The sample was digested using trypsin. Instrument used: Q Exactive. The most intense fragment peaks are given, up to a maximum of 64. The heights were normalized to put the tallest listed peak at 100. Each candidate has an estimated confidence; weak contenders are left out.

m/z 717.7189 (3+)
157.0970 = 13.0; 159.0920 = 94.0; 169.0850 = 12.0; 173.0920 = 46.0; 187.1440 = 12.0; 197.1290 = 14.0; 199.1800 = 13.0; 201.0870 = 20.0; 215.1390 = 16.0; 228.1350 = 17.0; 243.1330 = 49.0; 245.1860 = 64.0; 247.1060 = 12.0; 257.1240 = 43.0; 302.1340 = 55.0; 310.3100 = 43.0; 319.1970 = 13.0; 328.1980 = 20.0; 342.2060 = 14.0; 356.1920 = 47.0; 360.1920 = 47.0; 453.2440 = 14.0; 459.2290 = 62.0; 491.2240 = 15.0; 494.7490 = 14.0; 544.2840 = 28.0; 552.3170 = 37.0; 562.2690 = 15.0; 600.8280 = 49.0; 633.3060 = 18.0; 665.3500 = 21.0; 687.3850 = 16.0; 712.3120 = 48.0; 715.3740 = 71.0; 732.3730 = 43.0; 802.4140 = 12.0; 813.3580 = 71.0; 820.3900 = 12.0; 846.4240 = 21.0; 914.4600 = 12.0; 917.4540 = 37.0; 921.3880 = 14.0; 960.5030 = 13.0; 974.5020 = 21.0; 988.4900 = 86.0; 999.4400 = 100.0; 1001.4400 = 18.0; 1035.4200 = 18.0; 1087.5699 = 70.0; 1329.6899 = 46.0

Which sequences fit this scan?
VGAGAPVYMAAVLEYLTAEIL
Certainty: 99%

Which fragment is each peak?
245.1860 y(2) | 157.0970 b(2) | 228.1350 b(3) | 356.1920 b(5) | 453.2440 b(6) | 552.3170 b(7) | 715.3740 b(8) | 846.4240 b(9) | 917.4540 b(10) | 988.4900 b(11) | 1087.5699 b(12) | 1329.6899 b(14) | 328.1980 a(5) | 687.3850 a(8) | 960.5030 a(11) | 257.1240 int(GAGA) | 302.1340 int(TAE) | 360.1920 int(PVY) | 562.2690 int(PVYMA) | 633.3060 int(PVYMAA)

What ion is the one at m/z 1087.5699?
The identity of the m/z 1087.5699 peak is b(12): the first 12 residues (VGAGAPVYMAAV), charge 1+.